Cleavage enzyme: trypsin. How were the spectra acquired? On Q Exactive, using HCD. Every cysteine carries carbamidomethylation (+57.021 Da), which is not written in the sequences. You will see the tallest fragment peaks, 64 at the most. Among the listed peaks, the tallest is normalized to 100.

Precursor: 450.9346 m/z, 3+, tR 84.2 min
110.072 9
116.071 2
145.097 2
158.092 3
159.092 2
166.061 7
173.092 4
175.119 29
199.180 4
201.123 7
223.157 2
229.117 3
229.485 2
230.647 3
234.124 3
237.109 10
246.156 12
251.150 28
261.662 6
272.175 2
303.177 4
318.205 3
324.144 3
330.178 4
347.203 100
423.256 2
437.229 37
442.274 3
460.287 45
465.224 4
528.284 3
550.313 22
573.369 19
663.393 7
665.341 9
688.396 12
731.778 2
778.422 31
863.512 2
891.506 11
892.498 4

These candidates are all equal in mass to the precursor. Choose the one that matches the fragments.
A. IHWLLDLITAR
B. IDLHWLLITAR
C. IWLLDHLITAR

Option A. The number of matched b and y ions is 13 for A, 10 for B and 8 for C.

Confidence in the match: 0.99
Fragment assignments: [(110.07, "imm H"), (145.10, "internal-TA-CO"), (158.09, "y1-NH3"), (159.09, "imm W"), (173.09, "internal-TA"), (175.12, "y1"), (201.12, "internal-LD-CO"), (223.16, "a2"), (229.12, "internal-LD"), (230.65, "y4²⁺"), (246.16, "y2"), (251.15, "b2"), (324.14, "internal-HW"), (330.18, "y3-NH3"), (347.20, "y3"), (437.23, "b3"), (442.27, "y4-H2O"), (460.29, "y4"), (528.28, "internal-WLLD"), (550.31, "b4"), (573.37, "y5"), (663.39, "b5"), (688.40, "y6"), (778.42, "b6"), (863.51, "a7"), (891.51, "b7")]